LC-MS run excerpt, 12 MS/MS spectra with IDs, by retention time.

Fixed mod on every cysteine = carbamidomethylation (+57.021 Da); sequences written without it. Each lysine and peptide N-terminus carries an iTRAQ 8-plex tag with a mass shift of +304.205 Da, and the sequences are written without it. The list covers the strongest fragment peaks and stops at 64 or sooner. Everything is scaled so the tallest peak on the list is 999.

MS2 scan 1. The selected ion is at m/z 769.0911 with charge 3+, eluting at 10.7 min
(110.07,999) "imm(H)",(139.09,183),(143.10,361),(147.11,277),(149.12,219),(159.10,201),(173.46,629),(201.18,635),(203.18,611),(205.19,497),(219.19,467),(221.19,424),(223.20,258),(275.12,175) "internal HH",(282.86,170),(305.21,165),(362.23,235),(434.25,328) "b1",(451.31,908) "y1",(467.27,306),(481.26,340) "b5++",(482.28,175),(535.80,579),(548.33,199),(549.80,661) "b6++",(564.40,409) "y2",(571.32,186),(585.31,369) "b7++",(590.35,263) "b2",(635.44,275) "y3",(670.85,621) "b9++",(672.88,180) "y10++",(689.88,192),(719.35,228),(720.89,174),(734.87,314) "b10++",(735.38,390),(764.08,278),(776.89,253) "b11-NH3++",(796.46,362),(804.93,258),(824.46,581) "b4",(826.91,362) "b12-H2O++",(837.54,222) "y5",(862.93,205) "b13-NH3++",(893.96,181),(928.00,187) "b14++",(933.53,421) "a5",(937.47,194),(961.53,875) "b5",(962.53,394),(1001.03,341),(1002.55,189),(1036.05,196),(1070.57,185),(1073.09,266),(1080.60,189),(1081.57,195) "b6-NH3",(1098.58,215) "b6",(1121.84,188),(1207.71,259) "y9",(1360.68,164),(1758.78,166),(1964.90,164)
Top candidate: ERPHHHAGNQTTALK
P(correct): 0.99
Next best: -
Formula: C85[13C]14H161N33[15N]2O28
Intensity explained: 46%
Observed mass: 2304.251 Da

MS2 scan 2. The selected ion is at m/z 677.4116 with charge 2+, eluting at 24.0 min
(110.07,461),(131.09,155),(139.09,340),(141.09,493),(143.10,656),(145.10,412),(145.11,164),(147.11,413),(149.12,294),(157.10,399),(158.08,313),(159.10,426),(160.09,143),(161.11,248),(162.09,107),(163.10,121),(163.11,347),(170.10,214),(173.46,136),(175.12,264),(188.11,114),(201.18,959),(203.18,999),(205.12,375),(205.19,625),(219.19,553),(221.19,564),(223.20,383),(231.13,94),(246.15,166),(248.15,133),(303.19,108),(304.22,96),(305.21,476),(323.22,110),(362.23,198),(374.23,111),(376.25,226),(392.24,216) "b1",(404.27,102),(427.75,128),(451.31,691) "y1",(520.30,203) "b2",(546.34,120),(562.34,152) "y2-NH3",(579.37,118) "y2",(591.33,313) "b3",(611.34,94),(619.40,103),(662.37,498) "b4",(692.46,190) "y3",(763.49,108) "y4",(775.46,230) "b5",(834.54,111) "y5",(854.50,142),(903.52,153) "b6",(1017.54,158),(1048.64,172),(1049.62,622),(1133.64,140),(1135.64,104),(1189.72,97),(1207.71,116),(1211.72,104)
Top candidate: SQAALQK
P(correct): 0.99
Next best: -
Formula: C45[13C]14H104N16[15N]2O17
Intensity explained: 17%
Observed mass: 1352.809 Da

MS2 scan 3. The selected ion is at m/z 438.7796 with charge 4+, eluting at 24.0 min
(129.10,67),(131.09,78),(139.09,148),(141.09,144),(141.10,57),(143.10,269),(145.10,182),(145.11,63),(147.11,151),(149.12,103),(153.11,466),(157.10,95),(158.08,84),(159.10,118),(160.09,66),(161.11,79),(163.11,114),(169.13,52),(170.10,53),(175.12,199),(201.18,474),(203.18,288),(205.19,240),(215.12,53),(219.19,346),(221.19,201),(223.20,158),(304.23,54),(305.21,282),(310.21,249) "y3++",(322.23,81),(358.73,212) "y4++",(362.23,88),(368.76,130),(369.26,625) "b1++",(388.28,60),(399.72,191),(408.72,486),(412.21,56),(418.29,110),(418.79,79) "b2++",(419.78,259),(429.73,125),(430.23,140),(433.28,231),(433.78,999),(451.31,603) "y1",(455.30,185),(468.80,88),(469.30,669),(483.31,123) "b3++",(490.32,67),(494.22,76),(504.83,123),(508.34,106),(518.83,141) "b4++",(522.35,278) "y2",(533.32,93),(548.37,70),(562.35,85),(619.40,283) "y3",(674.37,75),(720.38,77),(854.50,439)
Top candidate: KVEAPPAK
P(correct): 0.99
Next best: -
Formula: C59[13C]21H138N19[15N]3O20
Intensity explained: 21%
Protein's organism: Sus scrofa
Observed mass: 1751.089 Da

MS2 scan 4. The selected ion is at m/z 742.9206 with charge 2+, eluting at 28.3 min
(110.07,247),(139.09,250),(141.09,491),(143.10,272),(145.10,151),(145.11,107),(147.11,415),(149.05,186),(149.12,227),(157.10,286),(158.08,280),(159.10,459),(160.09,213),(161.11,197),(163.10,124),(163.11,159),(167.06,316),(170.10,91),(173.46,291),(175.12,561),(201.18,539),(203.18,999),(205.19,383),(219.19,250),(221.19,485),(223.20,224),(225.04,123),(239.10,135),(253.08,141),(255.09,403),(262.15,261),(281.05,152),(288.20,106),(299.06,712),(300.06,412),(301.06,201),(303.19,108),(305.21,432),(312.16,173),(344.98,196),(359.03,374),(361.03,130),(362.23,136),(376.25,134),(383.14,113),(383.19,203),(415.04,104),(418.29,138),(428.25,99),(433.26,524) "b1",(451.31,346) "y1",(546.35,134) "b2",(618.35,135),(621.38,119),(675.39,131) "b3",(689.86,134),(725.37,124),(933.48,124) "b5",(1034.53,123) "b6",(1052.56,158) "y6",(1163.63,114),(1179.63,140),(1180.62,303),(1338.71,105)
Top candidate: QLEEETK
P(correct): 0.90
Next best: -
Formula: C50[13C]14H109N15[15N]2O22
Intensity explained: 10%
Observed mass: 1483.827 Da

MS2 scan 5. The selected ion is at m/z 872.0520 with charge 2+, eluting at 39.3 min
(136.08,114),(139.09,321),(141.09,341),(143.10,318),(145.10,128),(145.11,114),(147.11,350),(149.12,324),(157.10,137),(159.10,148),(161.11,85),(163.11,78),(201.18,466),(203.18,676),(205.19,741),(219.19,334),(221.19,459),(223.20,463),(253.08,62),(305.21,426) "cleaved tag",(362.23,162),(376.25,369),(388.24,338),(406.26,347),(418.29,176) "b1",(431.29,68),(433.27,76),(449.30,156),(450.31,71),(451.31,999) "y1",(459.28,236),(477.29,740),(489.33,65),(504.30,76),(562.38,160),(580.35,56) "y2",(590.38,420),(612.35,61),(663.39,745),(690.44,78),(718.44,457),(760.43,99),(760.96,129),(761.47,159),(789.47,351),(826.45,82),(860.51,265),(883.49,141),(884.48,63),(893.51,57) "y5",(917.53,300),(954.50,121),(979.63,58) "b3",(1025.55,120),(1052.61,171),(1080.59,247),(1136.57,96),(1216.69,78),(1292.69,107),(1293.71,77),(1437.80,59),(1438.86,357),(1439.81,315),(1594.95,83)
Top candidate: LKEALEK
P(correct): 0.85
Next best: something else (0.15)
Formula: C58[13C]21H139N18[15N]3O21
Intensity explained: 11%
Observed mass: 1742.089 Da

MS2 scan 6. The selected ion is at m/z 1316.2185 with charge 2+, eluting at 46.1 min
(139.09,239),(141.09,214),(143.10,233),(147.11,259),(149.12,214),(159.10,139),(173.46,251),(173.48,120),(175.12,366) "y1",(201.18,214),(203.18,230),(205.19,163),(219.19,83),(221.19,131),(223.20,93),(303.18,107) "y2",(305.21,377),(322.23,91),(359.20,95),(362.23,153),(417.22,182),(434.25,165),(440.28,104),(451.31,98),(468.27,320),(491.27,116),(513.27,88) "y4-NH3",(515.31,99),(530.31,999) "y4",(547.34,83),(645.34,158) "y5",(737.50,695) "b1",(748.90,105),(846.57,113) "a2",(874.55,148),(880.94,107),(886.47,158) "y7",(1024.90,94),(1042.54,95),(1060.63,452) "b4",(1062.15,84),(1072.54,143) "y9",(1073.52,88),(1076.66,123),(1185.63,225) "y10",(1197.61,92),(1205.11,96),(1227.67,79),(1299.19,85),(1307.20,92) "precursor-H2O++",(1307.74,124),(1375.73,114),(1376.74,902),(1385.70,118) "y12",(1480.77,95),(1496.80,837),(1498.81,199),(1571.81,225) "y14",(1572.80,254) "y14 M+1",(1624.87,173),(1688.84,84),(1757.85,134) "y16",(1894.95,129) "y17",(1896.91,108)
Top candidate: KHADSVAELGEQIDNLQR
P(correct): 0.99
Next best: -
Formula: C98[13C]14H187N33[15N]2O37
Intensity explained: 35%
Observed mass: 2630.422 Da

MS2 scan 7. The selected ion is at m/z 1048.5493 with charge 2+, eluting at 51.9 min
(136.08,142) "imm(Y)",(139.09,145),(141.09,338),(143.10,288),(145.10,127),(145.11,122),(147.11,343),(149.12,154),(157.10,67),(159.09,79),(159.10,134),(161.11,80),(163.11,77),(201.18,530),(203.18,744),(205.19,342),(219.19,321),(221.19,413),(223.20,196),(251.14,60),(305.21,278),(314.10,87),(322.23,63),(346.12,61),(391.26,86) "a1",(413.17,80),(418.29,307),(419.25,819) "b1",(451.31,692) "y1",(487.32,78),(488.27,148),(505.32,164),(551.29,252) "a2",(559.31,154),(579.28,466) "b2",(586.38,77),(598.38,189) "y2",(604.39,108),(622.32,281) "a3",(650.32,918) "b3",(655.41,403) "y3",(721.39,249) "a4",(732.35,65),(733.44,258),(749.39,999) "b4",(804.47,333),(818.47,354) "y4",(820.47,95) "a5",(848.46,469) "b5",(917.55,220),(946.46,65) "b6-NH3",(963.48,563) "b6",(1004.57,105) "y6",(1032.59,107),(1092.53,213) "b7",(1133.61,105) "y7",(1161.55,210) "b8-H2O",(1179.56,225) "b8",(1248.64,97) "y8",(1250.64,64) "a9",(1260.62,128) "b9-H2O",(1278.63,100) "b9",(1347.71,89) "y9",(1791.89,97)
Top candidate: NCAVVDESVYGFK
P(correct): 0.99
Next best: -
Formula: C79[13C]14H146N22[15N]2O28S
Intensity explained: 54%
Observed mass: 2095.084 Da

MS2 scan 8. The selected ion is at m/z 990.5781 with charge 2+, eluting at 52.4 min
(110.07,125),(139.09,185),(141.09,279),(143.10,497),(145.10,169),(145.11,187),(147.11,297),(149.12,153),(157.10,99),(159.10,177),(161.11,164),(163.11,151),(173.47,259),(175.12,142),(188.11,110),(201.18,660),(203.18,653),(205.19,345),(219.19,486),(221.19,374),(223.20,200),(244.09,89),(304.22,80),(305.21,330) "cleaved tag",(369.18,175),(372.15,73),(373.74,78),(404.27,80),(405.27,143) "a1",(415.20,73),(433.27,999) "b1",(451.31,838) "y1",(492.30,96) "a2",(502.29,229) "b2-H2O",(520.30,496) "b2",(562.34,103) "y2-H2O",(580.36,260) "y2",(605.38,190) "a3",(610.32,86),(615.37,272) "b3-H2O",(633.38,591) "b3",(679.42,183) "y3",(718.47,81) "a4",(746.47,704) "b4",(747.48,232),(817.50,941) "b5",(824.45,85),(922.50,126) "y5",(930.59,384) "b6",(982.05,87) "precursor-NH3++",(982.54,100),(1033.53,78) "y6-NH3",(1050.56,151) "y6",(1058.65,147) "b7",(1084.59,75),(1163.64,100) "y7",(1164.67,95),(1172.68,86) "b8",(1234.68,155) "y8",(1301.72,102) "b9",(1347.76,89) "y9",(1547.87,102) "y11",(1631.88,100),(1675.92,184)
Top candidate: QSILAIQNEVEK
P(correct): 0.99
Next best: -
Formula: C73[13C]14H150N22[15N]2O27
Intensity explained: 52%
Protein's organism: Sus scrofa
Observed mass: 1979.142 Da

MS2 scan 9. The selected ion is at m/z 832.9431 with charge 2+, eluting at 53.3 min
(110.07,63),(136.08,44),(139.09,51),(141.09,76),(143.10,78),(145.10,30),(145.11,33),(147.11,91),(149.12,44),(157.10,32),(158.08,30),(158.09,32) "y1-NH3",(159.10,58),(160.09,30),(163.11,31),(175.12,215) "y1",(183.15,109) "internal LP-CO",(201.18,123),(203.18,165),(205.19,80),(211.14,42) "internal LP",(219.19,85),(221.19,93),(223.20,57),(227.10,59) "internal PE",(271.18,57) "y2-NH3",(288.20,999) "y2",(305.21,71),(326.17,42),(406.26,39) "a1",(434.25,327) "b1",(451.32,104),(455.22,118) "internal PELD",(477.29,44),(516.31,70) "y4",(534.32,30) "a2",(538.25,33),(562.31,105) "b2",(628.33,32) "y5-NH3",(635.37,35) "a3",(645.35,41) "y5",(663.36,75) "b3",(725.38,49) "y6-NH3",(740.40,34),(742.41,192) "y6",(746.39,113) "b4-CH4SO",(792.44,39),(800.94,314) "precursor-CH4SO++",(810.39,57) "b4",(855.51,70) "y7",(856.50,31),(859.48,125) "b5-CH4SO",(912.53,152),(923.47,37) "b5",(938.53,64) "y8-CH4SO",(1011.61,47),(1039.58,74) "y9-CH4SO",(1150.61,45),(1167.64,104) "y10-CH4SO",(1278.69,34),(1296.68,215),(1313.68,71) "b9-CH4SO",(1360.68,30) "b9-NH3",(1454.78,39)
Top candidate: EQTM[+15.9949]LPELDLR
P(correct): 0.99
Next best: -
Formula: C64[13C]7H121N18[15N]O24S
Intensity explained: 62%
Observed mass: 1663.872 Da

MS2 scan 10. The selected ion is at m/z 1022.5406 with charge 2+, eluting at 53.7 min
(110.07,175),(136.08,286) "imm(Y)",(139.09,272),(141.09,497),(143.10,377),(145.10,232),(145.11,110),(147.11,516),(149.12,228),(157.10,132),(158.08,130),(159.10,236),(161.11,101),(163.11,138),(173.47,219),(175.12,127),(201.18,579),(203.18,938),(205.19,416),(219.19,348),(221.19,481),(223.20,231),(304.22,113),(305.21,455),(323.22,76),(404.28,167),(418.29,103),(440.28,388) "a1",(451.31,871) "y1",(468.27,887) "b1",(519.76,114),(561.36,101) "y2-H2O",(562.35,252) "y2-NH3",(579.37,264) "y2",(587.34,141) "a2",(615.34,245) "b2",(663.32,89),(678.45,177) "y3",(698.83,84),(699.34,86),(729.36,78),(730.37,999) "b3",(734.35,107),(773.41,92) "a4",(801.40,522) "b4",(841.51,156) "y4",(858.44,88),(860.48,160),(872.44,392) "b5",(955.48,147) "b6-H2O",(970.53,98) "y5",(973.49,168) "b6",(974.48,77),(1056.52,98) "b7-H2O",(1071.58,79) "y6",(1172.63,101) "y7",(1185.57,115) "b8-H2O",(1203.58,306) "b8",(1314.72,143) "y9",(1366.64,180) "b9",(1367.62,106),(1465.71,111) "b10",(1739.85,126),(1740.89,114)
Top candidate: YFDAATTEYVQK
P(correct): 0.99
Next best: -
Formula: C80[13C]14H142N20[15N]2O28
Intensity explained: 46%
Observed mass: 2043.067 Da

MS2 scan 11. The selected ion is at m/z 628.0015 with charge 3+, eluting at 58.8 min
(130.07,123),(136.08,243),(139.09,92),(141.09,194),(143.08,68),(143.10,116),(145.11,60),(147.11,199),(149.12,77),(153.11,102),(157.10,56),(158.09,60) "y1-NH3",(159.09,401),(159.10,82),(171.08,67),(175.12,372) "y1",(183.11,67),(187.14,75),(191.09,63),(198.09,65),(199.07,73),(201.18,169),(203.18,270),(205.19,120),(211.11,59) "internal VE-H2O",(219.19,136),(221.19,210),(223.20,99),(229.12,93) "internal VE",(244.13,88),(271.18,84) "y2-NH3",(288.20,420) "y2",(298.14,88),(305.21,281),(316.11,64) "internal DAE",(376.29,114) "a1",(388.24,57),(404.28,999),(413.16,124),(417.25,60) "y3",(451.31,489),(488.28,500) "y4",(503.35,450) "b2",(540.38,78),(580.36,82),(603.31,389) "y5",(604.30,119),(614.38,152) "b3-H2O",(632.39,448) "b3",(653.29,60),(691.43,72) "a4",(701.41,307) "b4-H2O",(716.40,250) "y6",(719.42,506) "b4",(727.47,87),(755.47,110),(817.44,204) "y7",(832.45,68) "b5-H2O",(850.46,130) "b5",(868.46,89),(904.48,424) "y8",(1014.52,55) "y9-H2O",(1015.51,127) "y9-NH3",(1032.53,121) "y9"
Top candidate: VVESMQSTLDAEIR
P(correct): 0.99
Next best: -
Formula: C72[13C]7H136N21[15N]O28S
Intensity explained: 48%
Observed mass: 1880.983 Da

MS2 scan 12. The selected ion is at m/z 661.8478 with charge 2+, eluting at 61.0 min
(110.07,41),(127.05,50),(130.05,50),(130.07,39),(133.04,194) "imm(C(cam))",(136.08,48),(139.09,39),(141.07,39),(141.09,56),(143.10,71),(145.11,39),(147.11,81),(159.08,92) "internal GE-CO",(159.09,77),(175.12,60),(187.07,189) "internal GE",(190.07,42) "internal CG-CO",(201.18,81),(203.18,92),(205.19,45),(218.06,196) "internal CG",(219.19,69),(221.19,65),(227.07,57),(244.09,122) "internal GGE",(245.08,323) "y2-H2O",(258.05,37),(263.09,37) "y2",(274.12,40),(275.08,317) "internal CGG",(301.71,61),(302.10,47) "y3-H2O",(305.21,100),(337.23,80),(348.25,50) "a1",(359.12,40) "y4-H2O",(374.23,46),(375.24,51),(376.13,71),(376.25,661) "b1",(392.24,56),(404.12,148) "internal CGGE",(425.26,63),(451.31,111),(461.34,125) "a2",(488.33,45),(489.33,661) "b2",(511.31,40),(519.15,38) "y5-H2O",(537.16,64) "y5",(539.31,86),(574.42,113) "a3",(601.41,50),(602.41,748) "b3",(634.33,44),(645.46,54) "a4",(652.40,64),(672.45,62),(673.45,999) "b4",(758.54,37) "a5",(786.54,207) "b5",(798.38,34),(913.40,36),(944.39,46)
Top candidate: ALLAICGGED
P(correct): 0.99
Next best: -
Formula: C49[13C]7H95N14[15N]O19S
Intensity explained: 70%
Observed mass: 1321.681 Da

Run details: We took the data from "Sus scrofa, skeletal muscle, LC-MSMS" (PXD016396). Taxon: Sus scrofa domesticus. Weaned piglets were fed a control diet (1.31% lysine), a lysine-deficient diet (0.83%), or a lysine-deficient diet followed by rescue with the control level, to test whether satellite cells and the mTORC1 pathway mediate lysine-driven muscle growth. Longissimus dorsi muscle from day 28 was analysed by 8-plex iTRAQ proteomics, with the three diet groups multiplexed in each run. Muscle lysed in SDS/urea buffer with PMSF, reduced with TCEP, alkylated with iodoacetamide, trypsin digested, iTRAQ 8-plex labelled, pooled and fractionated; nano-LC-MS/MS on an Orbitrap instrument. Sample conditions: run type: fraction series; strain: Duroc x Landrace x Large White crossbred; material: longissimus dorsi skeletal muscle; multiplexed diets: control (1.31% lysine), lysine deficiency (0.83% lysine), lysine rescue, pooled reference; fraction: 12. Proteins were proteolysed with trypsin. The instrument was Orbitrap Fusion, and the fragmentation method was HCD.